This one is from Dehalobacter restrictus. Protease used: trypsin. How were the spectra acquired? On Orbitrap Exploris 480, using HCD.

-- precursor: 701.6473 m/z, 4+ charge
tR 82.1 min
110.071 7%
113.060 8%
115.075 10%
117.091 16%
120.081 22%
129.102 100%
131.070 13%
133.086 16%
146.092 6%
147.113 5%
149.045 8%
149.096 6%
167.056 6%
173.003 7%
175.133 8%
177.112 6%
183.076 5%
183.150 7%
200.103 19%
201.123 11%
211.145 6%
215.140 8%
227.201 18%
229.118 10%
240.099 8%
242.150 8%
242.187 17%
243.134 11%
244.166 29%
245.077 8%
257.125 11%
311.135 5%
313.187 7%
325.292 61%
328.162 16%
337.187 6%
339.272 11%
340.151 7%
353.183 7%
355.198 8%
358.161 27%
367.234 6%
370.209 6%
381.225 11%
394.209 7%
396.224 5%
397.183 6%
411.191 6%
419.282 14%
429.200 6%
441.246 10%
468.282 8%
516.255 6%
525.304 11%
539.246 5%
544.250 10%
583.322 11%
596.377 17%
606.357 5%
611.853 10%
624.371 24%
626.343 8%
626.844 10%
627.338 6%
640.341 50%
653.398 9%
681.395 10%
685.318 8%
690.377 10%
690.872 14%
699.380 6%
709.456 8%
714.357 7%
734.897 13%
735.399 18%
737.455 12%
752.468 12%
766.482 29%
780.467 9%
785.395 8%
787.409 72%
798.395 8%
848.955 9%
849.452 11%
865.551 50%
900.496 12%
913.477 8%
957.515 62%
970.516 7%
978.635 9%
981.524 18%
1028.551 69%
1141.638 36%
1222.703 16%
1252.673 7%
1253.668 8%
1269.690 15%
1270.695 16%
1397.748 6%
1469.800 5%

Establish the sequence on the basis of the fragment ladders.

Neutral precursor mass: 2802.560 Da, from m/z 701.6473 at charge 4+.

Reading the y ions from the C-terminus, with water plus a proton (19.018) as the start:
y1 147.113: +128.095 = K
y2 244.166: +97.053 = P
y3 381.225: +137.059 = H
y5 583.322: +202.097 = a gap (could be A + M, or T + T, in either order)
y6 640.341: +57.019 = G
y7 787.409: +147.068 = F
y8 900.496: +113.087 = L/I
y9 957.515: +57.019 = G
y10 1028.551: +71.036 = A
y11 1141.638: +113.087 = L/I
y12 1269.690: +128.052 = Q
y13 1397.748: +128.058 = Q
Beyond the last y ion, up to the whole peptide (MH+): 1405.82 = a gap, not read here

b ions: N-terminus first, starting mass one proton (1.007):
b2 242.187: +241.180 = a gap (could be K + L/I, in either order)
b? 596.377: +354.190 = a gap, not read here
b? 709.456: +113.079 = L/I
b? 766.482: +57.026 = G
b? 865.551: +99.069 = V
b? 978.635: +113.084 = L/I
b? 1222.703: +244.068 = a gap (could be D + E, in either order)

b 1222.703 plus y 1397.748 differs from the neutral mass plus two protons by 184.12 = a gap (could be A + L/I, in either order)

What the steps support is [241.180 Da][354.190 Da]LGVL[244.068 Da][184.12 Da]QQLAGLFG[202.097 Da]HPK; they leave the rest open. L stands for leucine or isoleucine, which have the same mass.

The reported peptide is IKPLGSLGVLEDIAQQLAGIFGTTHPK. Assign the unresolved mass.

241.180 = IK (calculated 241.179)
354.190 = PLGS (calculated 354.190)
244.068 = ED (calculated 244.070)
184.12 = IA (calculated 184.121)
202.097 = TT (calculated 202.095)
Total: 2802.564 Da calculated, 2802.560 Da from the precursor.

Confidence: high
Fragment assignments: 147.113: y1 | 244.166: y2 | 381.225: y3 | 583.322: y5 | 640.341: y6 | 787.409: y7 | 394.209: y7(2+) | 900.496: y8 | 957.515: y9 | 1028.551: y10 | 1141.638: y11 | 1269.690: y12 | 1397.748: y13 | 699.380: y13(2+) | 734.897: y14(2+) | 848.955: y16(2+) | 913.477: y17(2+) | 242.187: b2 | 596.377: b6 | 709.456: b7 | 766.482: b8 | 865.551: b9 | 978.635: b10 | 1222.703: b12 | 611.853: b12(2+) | 129.102: y1-18 | 1252.673: y12-17 | 626.343: y12-18(2+) | 626.844: y12-17(2+) | 690.377: y13-18(2+) | 690.872: y13-17(2+) | 183.150: int. PL-28 | 200.103: int. AQ | 201.123: int. SL | 211.145: int. PL | 215.140: int. LE-28 | 229.118: int. DI | 242.150: int. QL | 243.134: int. LE | 245.077: int. ED | 257.125: int. QQ | 313.187: int. IAQ | 328.162: int. AQQ | 340.151: int. LED-18 | 355.198: int. PLGS | 358.161: int. LED | 370.209: int. QQL | 397.183: int. GTTH | 429.200: int. EDIA | 441.246: int. IAQQ | 468.282: int. PLGSL | 525.304: int. PLGSLG | 110.071: imm(H) | 120.081: imm(F) | 735.399: y14(2+) iso1 | 849.452: y16(2+) iso1 | 1253.668: y12-17 iso1 | 1270.695: y12 iso1